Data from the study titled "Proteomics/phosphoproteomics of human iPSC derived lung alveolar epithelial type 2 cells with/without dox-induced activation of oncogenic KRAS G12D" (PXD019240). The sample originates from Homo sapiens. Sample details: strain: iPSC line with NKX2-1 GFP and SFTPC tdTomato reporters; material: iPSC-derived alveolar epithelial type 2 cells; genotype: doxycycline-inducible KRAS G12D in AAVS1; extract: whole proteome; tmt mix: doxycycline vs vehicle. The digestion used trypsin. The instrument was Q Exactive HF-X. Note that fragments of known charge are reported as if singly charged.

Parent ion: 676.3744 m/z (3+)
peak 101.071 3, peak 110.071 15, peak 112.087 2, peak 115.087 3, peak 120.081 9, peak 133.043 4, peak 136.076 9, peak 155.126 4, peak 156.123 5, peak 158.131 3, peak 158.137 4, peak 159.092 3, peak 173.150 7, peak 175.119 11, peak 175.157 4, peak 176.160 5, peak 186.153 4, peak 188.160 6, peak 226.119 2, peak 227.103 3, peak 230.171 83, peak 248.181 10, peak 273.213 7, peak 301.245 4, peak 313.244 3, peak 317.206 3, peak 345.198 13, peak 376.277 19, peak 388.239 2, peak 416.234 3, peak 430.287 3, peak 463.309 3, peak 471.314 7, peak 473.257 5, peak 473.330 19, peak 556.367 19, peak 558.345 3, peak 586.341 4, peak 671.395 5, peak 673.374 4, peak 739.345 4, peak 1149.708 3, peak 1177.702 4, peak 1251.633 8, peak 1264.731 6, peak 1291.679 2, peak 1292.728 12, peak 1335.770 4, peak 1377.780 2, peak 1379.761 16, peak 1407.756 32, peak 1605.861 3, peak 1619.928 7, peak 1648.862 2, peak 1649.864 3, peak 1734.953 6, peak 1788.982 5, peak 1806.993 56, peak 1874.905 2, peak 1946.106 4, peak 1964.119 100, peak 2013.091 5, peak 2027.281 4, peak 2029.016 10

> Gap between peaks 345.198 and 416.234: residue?
Observed difference: 71.036. Matching residue: alanine (A). Residue mass: 71.037.

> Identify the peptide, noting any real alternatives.
* [+229.1629]-DAGLSFK[+229.1629]DDM[+15.9949]PK[+229.1629] - 99%

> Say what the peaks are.
y1 376.277, y2 473.330, b1 345.198, b2 416.234, b3 473.257, b4 586.341, b5 673.374, b7 1177.702, b8 1292.728, b9 1407.756, y3-CH4SO 556.367, y4-CH4SO 671.395, y8-CH4SO 1377.780, a1 317.206, a2 388.239, a4 558.345, a7 1149.708, a8 1264.731, a9 1379.761, imm F 120.081, whole tag 230.171

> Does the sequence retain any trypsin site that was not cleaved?
1 left uncut: after K7.

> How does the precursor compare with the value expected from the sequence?
m/z calculated: 676.3744. Resulting error: 0.0 ppm.

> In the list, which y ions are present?
y1 and y2.